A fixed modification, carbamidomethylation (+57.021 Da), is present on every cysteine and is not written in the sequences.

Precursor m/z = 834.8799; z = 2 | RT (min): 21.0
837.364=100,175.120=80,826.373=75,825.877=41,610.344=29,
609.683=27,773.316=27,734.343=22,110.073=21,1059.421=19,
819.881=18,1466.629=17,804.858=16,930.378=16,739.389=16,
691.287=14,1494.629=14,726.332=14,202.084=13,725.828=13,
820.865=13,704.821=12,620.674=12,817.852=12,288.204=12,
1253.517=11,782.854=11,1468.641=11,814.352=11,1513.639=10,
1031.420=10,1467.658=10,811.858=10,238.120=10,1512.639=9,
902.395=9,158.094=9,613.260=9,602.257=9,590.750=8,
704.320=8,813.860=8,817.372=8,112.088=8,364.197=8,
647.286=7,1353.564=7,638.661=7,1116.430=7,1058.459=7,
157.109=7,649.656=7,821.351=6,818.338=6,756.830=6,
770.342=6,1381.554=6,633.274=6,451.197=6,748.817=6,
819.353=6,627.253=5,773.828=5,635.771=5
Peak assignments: 110.073 imm(H), 112.088 imm(R-NH3), 157.109 y1-H2O+, 158.094 y1-NH3+, 175.120 y1+, 202.084 b2+, 288.204 y2+, 610.344 y5+, 627.253 b12++, 691.287 b13++, 725.828 y13-NH3++, 726.332 y13-NH3++ isotope, 734.343 y13++, 739.389 y6+, 782.854 y14-NH3++, 825.877 precursor-H2O++, 826.373 precursor-NH3++, 930.378 b9+, 1031.420 a10+, 1058.459 y9-NH3+, 1059.421 b10+, 1116.430 b11+, 1353.564 a13+, 1381.554 b13+, 1494.629 b14+
Assignment: SNPSAHNAEEGHQLR plus a sodium ion in place of a proton (+21.982 Da), site not determined (90%)
Source protein: Dip5p (DIP5, A0A1D8PCR4)
Residues: 41-55
Organism: Candida albicans

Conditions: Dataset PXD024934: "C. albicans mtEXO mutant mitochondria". The sample material stems from Candida albicans. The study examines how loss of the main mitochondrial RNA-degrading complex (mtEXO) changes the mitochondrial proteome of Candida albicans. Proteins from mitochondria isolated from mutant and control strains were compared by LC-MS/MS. The sample: material: isolated mitochondria; extract: FASP trypsin digest. Cleaved with trypsin. MS instrument: LTQ Orbitrap Elite | fragmentation: HCD.